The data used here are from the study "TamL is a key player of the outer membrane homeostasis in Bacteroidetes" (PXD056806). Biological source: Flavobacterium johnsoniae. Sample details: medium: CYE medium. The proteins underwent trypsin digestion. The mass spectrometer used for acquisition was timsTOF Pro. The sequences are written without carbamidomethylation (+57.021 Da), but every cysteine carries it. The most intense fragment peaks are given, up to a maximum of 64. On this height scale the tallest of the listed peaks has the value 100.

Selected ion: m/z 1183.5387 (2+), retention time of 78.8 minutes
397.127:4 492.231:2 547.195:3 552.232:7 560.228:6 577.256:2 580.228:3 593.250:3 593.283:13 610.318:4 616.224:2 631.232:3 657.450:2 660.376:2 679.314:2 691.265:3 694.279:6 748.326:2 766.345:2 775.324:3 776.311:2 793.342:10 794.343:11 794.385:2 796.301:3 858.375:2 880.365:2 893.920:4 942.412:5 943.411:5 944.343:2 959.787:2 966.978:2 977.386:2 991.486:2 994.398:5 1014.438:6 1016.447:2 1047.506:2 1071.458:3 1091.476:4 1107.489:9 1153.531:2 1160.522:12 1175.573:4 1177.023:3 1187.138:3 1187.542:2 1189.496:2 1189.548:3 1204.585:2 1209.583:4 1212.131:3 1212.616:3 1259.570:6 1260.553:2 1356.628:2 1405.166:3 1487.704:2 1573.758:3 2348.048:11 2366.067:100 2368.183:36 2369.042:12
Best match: DTTDFNVSNIVFASDFTDETK
Confidence: very high
Modified residues: none
Formula: C103H152N24O40
Cleavages seen: 10 of 20
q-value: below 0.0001
Order not shown by the fragments: D1-F5, F12-A13, S14-F16, D18-K21
Peak identities:
397.127 4 unassigned
492.231 2 y4
547.195 3 unassigned
552.232 7 a5
560.228 6 unassigned
577.256 2 unassigned
580.228 3 b5
593.250 3 unassigned
593.283 13 y5
610.318 4 unassigned
616.224 2 unassigned
631.232 3 unassigned
657.450 2 unassigned
660.376 2 unassigned
679.314 2 unassigned
691.265 3 unassigned
694.279 6 b6
748.326 2 unassigned
766.345 2 unassigned
775.324 3 b7-H2O
776.311 2 b7-NH3
793.342 10 b7
794.343 11 unassigned
794.385 2 unassigned
796.301 3 unassigned
858.375 2 unassigned
880.365 2 b8
893.920 4 y16 2+
942.412 5 y8
943.411 5 y8 13C
944.343 2 unassigned
959.787 2 unassigned
966.978 2 unassigned
977.386 2 b9-NH3
991.486 2 unassigned
994.398 5 b9
1014.438 6 unassigned
1016.447 2 y18-NH3 2+
1047.506 2 unassigned
1071.458 3 unassigned
1091.476 4 unassigned
1107.489 9 b10
1153.531 2 unassigned
1160.522 12 y10
1175.573 4 unassigned
1177.023 3 unassigned
1187.138 3 unassigned
1187.542 2 unassigned
1189.496 2 unassigned
1189.548 3 b11-NH3
1204.585 2 unassigned
1209.583 4 unassigned
1212.131 3 unassigned
1212.616 3 unassigned
1259.570 6 y11
1260.553 2 unassigned
1356.628 2 unassigned
1405.166 3 unassigned
1487.704 2 unassigned
1573.758 3 y14
2348.048 11 unassigned
2366.067 100 precursor
2368.183 36 unassigned
2369.042 12 unassigned